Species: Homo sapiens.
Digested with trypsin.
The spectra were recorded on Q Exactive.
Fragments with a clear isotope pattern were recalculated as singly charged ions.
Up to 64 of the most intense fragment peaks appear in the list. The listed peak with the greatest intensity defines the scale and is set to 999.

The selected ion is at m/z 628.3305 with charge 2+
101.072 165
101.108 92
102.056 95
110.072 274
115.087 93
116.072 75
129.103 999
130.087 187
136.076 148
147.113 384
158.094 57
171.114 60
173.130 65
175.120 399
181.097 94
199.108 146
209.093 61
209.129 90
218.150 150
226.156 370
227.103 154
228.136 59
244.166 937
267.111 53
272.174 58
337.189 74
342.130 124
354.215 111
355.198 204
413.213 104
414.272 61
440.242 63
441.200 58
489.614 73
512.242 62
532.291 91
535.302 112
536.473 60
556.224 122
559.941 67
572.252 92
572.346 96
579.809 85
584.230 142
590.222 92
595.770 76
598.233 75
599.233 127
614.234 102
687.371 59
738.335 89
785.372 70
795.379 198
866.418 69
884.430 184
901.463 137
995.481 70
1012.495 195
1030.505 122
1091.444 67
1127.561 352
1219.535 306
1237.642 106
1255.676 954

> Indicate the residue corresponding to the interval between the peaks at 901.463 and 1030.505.
Between the peaks lies a gap of 129.042, matching glutamate (E), for which the residue mass is 129.043.

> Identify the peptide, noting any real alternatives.
KPEDVDTVQPK 99%

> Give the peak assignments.
- imm Q, 101.072
- a(1), 101.108
- imm E, 102.056
- y(1)-H2O, 129.103
- y(1)-NH3, 130.087
- y(1), 147.113
- b(2)-NH3, 209.129
- b(2), 226.156
- y(2), 244.166
- b(3)-H2O, 337.189
- int(PED), 342.130
- y(3)-H2O, 354.215
- b(3), 355.198
- int(PEDV), 441.200
- int(PEDVD), 556.224
- y(5), 572.346
- y(6), 687.371
- b(7), 785.372
- b(8), 884.430
- y(8), 901.463
- b(9), 1012.495
- y(9), 1030.505
- y(10), 1127.561

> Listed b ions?
b2, b3, b7, b8 and b9.

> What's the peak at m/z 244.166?
It is y(2) at m/z 244.166: the last 2 residues (PK), charge 1+.

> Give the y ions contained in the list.
y1, y2, y5, y6, y8, y9 and y10.

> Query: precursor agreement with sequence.
That is an error of +0.7 ppm, since the calculated m/z is 628.3301.